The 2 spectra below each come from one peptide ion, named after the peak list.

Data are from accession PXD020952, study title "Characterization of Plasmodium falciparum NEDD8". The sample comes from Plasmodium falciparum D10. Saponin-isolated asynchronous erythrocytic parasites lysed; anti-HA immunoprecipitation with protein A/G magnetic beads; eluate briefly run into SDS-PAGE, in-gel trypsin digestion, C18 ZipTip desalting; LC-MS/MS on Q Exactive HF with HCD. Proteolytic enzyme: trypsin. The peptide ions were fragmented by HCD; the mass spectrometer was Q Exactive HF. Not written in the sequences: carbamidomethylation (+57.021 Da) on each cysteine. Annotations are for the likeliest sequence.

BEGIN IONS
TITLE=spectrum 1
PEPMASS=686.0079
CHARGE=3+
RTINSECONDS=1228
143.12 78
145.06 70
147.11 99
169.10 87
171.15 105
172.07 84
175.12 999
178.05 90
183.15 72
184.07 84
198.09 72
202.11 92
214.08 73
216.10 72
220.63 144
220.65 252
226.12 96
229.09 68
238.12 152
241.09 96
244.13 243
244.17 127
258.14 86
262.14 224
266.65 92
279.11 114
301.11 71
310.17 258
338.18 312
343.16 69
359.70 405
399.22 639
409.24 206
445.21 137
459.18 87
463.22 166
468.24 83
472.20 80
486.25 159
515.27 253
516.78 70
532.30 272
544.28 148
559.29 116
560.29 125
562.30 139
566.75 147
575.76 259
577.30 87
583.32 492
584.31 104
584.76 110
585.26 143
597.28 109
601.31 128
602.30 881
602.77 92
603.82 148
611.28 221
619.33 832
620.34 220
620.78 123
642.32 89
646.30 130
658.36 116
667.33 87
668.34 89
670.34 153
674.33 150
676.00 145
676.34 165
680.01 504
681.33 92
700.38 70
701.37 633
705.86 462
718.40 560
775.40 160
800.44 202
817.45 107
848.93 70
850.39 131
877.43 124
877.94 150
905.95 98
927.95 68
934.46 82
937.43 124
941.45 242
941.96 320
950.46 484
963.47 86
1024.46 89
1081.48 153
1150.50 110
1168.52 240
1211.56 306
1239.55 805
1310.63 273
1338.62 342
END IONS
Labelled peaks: 175.12 y1 +R | 532.30 y5 | 266.65 y5^2 | 619.33 y6 +S | 310.17 y6^2 | 718.40 y7 +V | 359.70 y7^2 | 409.24 y8^2 +V | 516.78 y11^2 +GSA | 560.29 y12^2 +S | 603.82 y13^2 +S | 705.86 y15^2 +GF | 172.07 b3 +GGG | 229.09 b4 +G | 646.30 b8 | 850.39 b10 +GF | 937.43 b11 +S | 1024.46 b12 +S | 1081.48 b13 +G | 1168.52 b14 +S | 584.76 b14^2 | 1239.55 b15 +A | 1338.62 b16 +V | 941.45 b22^2 | 515.27 y5-NH3 | 601.31 y6-H2O | 602.30 y6-NH3 | 700.38 y7-H2O | 701.37 y7-NH3 | 800.44 y8-NH3 | 668.34 y14-H2O^2 | 775.40 y16-NH3^2 | 848.93 y17-NH3^2 | 877.43 y18-NH3^2 | 905.95 y19-NH3^2 | 934.46 y20-NH3^2 | 472.20 b7-H2O | 343.16 b9-H2O^2 | 1150.50 b14-H2O | 575.76 b14-H2O^2 | 611.28 b15-H2O^2 | 1211.56 a15 | 680.01 prec-H2O^3 | 145.06 int SG | 198.09 int GSA-H2O | 216.10 int GSA | 226.12 int VSG-H2O | 244.13 int VSG | 258.14 int SAV | 585.26 b14^2+i | 941.96 b22^2+i
Shortlist:
1. GGGGGGFRGFSSGSAVVSGGSRR, 99%
Molecular formula: C84H134N32O29
Order not shown by the fragments: G5-R8, G9-F10, G19-R22

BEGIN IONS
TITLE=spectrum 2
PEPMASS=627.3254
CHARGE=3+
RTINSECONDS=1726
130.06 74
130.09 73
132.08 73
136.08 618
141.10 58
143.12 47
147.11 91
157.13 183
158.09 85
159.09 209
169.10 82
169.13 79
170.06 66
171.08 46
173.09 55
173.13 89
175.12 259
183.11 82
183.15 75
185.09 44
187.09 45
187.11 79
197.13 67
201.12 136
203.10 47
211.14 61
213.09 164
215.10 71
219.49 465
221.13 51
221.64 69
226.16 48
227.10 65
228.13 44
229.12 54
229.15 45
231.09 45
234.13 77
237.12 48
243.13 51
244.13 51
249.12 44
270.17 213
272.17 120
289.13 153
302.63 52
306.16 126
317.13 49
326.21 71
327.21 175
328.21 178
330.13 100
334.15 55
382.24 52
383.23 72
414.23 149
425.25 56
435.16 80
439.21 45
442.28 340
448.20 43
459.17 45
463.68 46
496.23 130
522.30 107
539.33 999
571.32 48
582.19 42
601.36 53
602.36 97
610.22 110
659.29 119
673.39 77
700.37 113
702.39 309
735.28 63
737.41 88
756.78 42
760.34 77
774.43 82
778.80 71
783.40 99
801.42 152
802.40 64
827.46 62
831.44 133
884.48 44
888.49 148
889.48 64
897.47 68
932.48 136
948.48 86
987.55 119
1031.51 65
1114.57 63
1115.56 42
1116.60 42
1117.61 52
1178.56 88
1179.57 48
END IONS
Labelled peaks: 175.12 y1 +R | 442.28 y4 +PLG | 221.64 y4^2 | 539.33 y5 +P | 270.17 y5^2 | 702.39 y6 +Y | 831.44 y7 +E | 932.48 y8 +T | 226.16 b2 +KP | 571.32 b5 +M[+15.9949]VV | 700.37 b6 +E | 801.42 b7 +T | 948.48 b8 +F | 1178.56 b10 +TE | 158.09 y1-NH3 | 425.25 y4-NH3 | 522.30 y5-NH3 | 783.40 b7-H2O | 884.48 b8-CH4SO | 1031.51 b9-H2O | 1114.57 b10-CH4SO | 136.08 immonium Y
Shortlist:
1. KPM[+15.9949]VVETFTEYPPLGR, 99%
Molecular formula: C86H134N20O25S
Order not shown by the fragments: K1-P2, M3-V5, P13-G15